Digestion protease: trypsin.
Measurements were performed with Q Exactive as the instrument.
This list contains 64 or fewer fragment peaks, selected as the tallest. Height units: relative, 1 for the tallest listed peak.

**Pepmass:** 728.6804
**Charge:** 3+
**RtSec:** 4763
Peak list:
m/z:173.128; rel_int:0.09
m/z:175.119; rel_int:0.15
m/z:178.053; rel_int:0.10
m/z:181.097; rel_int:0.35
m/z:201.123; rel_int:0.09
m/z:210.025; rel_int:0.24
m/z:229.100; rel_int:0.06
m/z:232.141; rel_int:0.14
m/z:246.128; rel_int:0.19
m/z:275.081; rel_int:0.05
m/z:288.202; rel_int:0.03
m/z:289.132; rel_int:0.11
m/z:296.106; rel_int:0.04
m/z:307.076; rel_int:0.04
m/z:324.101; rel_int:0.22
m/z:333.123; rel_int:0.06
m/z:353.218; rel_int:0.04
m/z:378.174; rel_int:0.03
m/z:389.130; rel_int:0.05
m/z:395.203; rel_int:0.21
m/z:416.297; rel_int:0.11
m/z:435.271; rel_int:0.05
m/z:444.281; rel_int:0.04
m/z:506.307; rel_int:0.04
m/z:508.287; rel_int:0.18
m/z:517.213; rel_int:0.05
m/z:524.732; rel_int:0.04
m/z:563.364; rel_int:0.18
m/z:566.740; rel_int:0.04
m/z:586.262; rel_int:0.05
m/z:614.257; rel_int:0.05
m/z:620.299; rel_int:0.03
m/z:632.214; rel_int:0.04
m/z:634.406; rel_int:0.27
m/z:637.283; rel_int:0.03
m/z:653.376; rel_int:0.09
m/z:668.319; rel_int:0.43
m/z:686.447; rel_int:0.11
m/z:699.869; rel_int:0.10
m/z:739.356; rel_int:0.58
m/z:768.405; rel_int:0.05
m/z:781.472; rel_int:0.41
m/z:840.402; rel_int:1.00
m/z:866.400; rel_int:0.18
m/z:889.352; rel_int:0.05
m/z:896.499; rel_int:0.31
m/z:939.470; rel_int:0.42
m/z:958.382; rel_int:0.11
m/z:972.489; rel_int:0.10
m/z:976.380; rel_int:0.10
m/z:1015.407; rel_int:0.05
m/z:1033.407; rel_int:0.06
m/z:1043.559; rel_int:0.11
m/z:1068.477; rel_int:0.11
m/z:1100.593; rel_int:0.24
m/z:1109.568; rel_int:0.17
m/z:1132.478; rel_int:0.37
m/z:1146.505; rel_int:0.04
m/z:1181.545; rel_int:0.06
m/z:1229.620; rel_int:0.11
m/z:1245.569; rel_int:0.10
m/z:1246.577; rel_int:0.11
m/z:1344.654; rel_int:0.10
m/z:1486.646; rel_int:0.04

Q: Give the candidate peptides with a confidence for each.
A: VTM(ox)EHSGMSVGLVTAC(cam)LYGR (probable, 95%); else VTMEHSGM(ox)SVGLVTAC(cam)LYGR (outside chance, 5%)
Positional isomers that this scan does not fully resolve.

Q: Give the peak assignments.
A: 840.40 y7; 739.36 y6; 668.32 y5; 939.47 y8; 1132.48 b11; 395.20 y3; 508.29 y4; 1109.57 y10; 175.12 y1; 232.14 y2; 958.38 b9-H2O; 1068.48 b11-CH4SO; 1246.58 b12 iso1; 1245.57 b12; 976.38 b9; 201.12 b2; 173.13 a2; 333.12 int TAC(cam); 889.35 b8; 614.26 b5; 586.26 a5; 566.74 b11 2+; 378.17 y3-NH3
Probable co-eluting peptide: YC(cam)KPMC(cam)NEGFDFAFLRK, charge 3, m/z 728.33; its peaks: 324.10 b2; 416.30 y3; 563.36 y4; 634.41 y5; 781.47 y6; 896.50 y7; 1043.56 y8; 1100.59 y9